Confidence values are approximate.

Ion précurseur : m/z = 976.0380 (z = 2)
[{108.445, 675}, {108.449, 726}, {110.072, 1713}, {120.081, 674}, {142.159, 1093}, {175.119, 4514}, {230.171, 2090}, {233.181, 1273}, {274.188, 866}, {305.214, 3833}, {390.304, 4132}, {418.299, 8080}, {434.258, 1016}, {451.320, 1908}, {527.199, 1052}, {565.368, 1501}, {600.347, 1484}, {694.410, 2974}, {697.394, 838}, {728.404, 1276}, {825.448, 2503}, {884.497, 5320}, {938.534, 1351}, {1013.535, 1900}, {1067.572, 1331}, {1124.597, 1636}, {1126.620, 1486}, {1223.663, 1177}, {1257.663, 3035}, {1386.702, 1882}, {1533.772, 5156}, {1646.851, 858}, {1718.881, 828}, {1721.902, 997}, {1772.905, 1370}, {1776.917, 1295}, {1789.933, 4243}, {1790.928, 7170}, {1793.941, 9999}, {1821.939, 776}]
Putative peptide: (tmtpro)-IFEMLEGVQGPTAVR
Match confidence: almost certain, 99%
Lower-ranked matches: none close
Matched intensity: 58%
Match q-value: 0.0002
Precursor neutral mass: 1950.061 Da
Residues whose order the peaks leave open: G10-A13
Fragment matches: {"120.081": "Imm-F", "175.119": "y1", "274.188": "y2", "305.214": "intact tag", "390.304": "a1", "418.299": "b1", "565.368": "b2", "600.347": "y6", "694.410": "b3", "728.404": "y7", "825.448": "b4", "884.497": "y9", "938.534": "b5", "1013.535": "y10", "1067.572": "b6", "1124.597": "b7", "1126.620": "y11", "1223.663": "b8", "1257.663": "y12", "1386.702": "y13", "1533.772": "y14"}

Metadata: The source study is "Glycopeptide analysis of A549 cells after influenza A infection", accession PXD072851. Host proteins cross-linked to influenza A haemagglutinin were knocked down by siRNA in A549 cells, and the effect on the host proteome and on haemagglutinin glycosylation after infection was measured. Full proteome and glycopeptide-enriched samples were TMT-labelled, pooled and pre-fractionated before LC-MS/MS; these runs are full-proteome fractions of one TMT set. Experimental condition: organism: Homo sapiens; influenza A virus; strain: A549; material: cells; fraction: F14. The proteins had been digested by trypsin. Fragmentation = HCD.